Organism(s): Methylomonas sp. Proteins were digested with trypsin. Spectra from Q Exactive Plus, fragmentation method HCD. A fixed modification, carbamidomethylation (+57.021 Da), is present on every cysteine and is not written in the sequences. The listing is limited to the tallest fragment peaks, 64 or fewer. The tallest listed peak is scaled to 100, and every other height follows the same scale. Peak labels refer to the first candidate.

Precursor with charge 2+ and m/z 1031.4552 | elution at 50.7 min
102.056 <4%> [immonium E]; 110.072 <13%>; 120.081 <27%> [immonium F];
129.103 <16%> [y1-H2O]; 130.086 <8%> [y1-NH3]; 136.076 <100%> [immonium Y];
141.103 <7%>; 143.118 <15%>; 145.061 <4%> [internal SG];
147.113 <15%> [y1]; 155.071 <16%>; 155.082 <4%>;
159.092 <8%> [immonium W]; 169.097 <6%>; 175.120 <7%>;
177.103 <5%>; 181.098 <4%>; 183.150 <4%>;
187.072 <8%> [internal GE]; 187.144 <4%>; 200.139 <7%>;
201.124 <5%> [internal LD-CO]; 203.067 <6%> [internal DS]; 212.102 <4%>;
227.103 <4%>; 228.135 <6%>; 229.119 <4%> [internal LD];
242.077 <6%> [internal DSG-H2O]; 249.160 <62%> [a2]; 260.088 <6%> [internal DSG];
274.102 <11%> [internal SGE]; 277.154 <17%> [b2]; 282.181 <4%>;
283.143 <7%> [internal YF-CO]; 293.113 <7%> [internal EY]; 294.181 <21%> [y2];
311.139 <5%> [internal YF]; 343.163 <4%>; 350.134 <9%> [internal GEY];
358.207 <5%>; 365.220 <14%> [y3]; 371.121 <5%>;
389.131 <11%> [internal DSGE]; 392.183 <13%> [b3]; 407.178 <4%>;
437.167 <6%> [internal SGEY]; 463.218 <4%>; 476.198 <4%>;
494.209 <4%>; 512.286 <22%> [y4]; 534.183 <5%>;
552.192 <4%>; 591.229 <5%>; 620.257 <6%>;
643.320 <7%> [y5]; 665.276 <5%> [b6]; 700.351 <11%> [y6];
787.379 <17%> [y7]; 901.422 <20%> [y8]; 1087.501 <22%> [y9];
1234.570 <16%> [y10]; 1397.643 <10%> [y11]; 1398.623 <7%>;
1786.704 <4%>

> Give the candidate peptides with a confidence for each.
YLDSGEYFWNSGMFAFK
ID confidence: very high, 99%
Could also be: none close